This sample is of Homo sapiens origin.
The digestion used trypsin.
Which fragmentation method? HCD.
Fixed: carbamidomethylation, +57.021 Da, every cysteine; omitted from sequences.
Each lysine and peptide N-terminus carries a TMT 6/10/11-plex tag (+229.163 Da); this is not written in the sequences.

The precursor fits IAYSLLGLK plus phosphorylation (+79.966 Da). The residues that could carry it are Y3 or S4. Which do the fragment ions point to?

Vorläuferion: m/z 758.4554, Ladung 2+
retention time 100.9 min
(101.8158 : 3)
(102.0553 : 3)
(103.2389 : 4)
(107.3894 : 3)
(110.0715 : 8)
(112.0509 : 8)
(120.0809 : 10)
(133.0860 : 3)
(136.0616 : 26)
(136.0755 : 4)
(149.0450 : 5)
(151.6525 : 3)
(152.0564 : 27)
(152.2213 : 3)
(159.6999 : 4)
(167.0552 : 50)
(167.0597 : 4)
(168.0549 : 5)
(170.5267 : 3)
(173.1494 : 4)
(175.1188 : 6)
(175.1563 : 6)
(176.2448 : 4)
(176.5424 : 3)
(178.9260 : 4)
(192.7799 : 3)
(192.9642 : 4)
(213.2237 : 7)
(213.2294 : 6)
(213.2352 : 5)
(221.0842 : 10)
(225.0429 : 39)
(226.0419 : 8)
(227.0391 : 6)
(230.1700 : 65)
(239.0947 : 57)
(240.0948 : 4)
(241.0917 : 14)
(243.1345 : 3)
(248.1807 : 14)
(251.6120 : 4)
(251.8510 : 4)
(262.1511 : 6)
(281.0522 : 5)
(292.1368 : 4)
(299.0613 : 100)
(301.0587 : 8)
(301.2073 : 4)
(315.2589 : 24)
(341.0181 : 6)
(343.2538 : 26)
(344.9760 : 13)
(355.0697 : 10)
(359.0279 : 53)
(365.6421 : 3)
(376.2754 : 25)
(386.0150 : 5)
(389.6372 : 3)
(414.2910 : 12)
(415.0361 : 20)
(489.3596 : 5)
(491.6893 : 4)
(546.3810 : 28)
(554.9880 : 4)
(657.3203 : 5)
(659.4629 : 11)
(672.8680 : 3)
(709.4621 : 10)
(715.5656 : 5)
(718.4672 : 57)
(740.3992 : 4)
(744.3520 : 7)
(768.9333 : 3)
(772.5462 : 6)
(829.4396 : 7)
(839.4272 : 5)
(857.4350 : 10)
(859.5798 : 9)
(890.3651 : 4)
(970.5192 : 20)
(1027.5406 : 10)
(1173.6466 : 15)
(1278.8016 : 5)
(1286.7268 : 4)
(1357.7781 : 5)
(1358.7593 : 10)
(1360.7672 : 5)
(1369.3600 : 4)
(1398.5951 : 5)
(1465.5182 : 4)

The site is Y3: IAY[Phospho]SLLGLK. It is Y3, and not S4, that fits b3 at 657.3203 and y6 at 859.5798.

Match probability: 0.99
Interpreted peaks:
immonium Y 136.0755
intact tag 230.1700
a1 315.2589
b1 343.2538
y1 376.2754
b2 414.2910
y2 489.3596
y3 546.3810
b3 657.3203
y4 659.4629
p-H3PO4++ 709.4621
b4 744.3520
y5 772.5462
a5 829.4396
b5-H2O 839.4272
b5 857.4350
y6 859.5798
b6 970.5192
b7 1027.5406
y8 1173.6466